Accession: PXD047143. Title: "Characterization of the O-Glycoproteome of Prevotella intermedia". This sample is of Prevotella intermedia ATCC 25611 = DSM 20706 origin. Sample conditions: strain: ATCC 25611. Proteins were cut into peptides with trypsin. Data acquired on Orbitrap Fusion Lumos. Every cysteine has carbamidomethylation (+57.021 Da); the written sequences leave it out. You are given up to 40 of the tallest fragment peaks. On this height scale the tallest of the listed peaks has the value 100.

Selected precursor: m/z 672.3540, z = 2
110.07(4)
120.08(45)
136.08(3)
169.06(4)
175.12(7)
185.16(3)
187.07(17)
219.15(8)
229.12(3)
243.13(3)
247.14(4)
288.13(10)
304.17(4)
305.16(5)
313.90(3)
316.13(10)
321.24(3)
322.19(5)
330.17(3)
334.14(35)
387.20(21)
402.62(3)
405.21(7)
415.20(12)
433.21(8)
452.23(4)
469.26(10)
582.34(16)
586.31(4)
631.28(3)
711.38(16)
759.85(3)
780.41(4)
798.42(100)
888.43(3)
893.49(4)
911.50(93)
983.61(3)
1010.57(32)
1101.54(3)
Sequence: EGFVISEIFFR
Conf.: 99%
Elemental formula: C65H94N14O17
Theoretical neutral mass: 1342.6921 Da
Cleavages seen: 9 of 10
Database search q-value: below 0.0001
Measured neutral mass: 1342.693 Da
Residues whose order the peaks leave open: E1-G2
Peaks accounted for:
798.42: y6
911.50: y7
120.08: immonium F
334.14: b3
1010.57: y8
187.07: b2
711.38: y5
582.34: y4
415.20: b4-H2O
316.13: b3-H2O
469.26: y3
219.15: internal-FV-CO
433.21: b4
405.21: a4
175.12: y1
322.19: y2
305.16: y2-NH3
452.23: y3-NH3
893.49: y7-H2O
304.17: internal-GFV
247.14: internal-FV
780.41: y6-H2O
169.06: b2-H2O
330.17: internal-ISE
243.13: internal-EI